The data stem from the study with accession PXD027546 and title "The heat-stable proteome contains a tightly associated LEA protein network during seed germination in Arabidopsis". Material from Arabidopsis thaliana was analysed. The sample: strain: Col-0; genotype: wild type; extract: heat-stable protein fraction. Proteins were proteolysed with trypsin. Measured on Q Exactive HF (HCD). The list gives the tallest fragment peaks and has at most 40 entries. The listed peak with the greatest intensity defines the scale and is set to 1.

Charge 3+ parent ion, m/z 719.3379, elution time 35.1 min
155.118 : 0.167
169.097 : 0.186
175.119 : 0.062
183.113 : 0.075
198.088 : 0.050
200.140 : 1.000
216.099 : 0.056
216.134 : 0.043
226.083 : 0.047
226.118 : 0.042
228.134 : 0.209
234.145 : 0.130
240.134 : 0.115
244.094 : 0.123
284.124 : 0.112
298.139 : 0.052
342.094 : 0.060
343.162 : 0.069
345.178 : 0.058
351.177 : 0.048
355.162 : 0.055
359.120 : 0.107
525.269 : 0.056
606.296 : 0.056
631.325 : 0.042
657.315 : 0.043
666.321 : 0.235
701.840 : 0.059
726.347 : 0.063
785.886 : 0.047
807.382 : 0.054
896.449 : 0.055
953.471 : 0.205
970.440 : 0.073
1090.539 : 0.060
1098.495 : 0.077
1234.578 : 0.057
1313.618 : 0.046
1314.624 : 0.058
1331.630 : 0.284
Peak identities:
- 234.145: y2
- 525.269: y4
- 726.347: y6
- 896.449: y8
- 953.471: y9
- 1090.539: y10
- 1234.578: y12
- 1331.630: y13
- 666.321: y13^2+
- 701.840: y14^2+
- 785.886: y16^2+
- 228.134: b2
- 343.162: b3
- 216.134: y2-H2O
- 345.178: y3-NH3
- 355.162: y6-NH3^2+
- 1313.618: y13-H2O
- 657.315: y13-H2O^2+
- 200.140: a2
- 169.097: int(PA)
- 198.088: int(QS-H2O)
- 216.099: int(QS)
- 226.118: int(APG)
- 240.134: int(PAA)
- 244.094: int(DQ)
- 284.124: int(DPA)
- 359.120: int(DQD)
- 1314.624: y13-H2O isotope
Shortlist:
- (+57.02)-GLDQDPAAPGSHGGLSNYQSK	0.70
Measured neutral mass: 2154.992 Da